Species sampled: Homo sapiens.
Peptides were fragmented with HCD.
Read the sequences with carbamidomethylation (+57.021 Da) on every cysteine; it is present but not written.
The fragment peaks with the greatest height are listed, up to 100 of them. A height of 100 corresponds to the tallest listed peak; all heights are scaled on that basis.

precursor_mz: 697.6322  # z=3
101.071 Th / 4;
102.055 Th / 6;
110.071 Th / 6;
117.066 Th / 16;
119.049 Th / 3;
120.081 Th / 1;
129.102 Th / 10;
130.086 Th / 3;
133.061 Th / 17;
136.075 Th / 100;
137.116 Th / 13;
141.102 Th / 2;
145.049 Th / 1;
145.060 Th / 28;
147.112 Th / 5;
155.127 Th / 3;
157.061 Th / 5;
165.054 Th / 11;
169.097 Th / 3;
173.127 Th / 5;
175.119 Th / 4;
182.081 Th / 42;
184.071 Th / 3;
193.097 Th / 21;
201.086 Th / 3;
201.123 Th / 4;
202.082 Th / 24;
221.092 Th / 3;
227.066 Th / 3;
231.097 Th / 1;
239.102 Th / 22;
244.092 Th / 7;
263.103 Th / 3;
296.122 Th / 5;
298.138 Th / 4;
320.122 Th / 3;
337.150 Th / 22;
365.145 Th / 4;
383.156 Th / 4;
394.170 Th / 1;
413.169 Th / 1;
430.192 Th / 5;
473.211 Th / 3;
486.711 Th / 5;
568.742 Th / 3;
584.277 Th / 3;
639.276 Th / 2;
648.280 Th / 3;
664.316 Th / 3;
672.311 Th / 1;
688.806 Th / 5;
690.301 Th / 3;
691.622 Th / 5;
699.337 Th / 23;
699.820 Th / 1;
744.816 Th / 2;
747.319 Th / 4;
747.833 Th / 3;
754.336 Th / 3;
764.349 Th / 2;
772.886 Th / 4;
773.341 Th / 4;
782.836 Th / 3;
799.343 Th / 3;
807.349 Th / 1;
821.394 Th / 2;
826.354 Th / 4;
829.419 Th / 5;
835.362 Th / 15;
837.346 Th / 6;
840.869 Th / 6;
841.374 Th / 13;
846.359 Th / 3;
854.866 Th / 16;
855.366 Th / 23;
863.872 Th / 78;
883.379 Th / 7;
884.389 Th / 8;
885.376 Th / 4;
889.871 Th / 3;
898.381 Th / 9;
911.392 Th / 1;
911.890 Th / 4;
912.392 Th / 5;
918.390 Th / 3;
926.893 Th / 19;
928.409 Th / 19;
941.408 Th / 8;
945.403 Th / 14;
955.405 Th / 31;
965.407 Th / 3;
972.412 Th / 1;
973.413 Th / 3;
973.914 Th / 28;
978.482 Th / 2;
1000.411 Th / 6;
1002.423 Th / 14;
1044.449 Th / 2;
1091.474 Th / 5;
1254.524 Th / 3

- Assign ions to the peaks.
  y1 +Y (182.08) | y2 +G (239.10) | y3 +G (296.12) | y4 +S (383.16) | y8 (841.37) | y9 +S (928.41) | y10 +Y (1091.47) | y11 +Y (1254.52) | y15++ (835.36) | y16++ +G (863.87) | y17++ +Y (945.40) | y18++ +G (973.91) | y19++ +G (1002.42) | b2 +SG (145.06) | b3 +G (202.08) | b4 +Y (365.15) | b9 (837.35) | b10 +Y (1000.41) | b14++ (747.32) | b16++ +SQ (854.87) | b17++ +S (898.38) | b18++ +G (926.89) | b19++ +G (955.41) | y2-H2O (221.09) | y15-H2O++ (826.35) | y16-NH3++ (855.37) | y18-NH3++ (965.41) | b3-H2O (184.07) | b16-NH3++ (846.36) | b17-NH3++ (889.87) | a2 (117.07) | a4 (337.15) | a10 (972.41) | prec-H2O+++ (691.62) | immonium Q (101.07) | immonium Y (136.08)

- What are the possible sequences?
  SGGYGGSRDYYSSRSQSGGY
Confidence: firm, 99%

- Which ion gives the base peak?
  m/z 136.075 corresponds to immonium Y, i.e. the immonium ion of tyrosine.